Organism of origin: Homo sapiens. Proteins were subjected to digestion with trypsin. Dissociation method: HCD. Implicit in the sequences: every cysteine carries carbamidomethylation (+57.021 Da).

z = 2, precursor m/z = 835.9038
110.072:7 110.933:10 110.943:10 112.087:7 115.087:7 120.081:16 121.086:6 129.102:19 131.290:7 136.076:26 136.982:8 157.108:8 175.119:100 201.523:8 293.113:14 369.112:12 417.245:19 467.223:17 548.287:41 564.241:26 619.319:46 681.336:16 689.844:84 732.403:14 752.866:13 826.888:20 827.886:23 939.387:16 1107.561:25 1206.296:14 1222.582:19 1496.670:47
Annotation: immonium R-17 112.09, immonium F 120.08, immonium Y 136.08, y1-18 157.11, y1 175.12, b2 293.11, y3 417.25, y4 548.29, b4 564.24, y5 619.32, y11-17^2 681.34, y11^2 689.84, y6 732.40, p-18^2 826.89, b7 939.39, y9 1107.56, y10 1222.58, b12 1496.67
Best hit: YERDNNFLAMLER - 0.99
Elemental formula: C72H111N21O23S | Error: +2.9 ppm | Matched intensity: 77% | Bond coverage: 8 of 12 | From protein: Protein N-lysine methyltransferase METTL21A (METTL21A, Q8WXB1) | Position in protein: 177-189 | Taxon: Homo sapiens